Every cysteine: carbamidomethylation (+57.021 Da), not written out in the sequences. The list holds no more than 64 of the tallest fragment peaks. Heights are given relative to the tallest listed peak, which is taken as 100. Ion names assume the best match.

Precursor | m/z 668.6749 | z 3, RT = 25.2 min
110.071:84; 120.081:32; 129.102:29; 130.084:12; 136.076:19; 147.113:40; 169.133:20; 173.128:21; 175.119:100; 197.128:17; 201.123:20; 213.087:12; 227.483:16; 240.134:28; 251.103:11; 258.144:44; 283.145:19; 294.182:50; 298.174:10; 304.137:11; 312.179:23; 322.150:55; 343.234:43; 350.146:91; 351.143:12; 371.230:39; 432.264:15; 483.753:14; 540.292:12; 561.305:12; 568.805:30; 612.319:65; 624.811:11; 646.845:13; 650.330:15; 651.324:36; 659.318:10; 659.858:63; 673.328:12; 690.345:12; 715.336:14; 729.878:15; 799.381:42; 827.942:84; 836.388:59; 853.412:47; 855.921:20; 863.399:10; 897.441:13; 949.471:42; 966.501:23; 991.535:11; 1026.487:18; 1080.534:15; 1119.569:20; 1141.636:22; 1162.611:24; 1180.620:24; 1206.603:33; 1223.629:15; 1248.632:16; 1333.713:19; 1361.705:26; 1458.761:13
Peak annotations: y1 +K = 147.113, y2 +F = 294.182, y10 = 1141.636, y13 +TSE = 1458.761, y13^2+ = 729.878, y15^2+ +PV = 827.942, b2 +[Delta:H(2)C(2)]-EG = 213.087, b3 +H = 350.146, b8 = 863.399, b13^2+ = 715.336, b15^2+ +PA = 799.381, b16^2+ +I = 855.921, y1-H2O = 129.102, y1-NH3 = 130.084, a3 = 322.150, internal-PVT = 298.174, immonium H = 110.071, immonium F = 120.081
Best match: [Delta:H(2)C(2)]-EGHPVTSEPSRPEPAIFK
Chance of being right: 35%
Precursor neutral mass: 2003.003 Da

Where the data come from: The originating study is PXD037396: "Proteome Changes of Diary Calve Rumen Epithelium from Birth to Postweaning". organism=Bos taurus. Sample conditions: strain: Holstein; material: rumen epithelium. The proteins had been digested by trypsin. Spectra were recorded on Q Exactive HF using HCD fragmentation.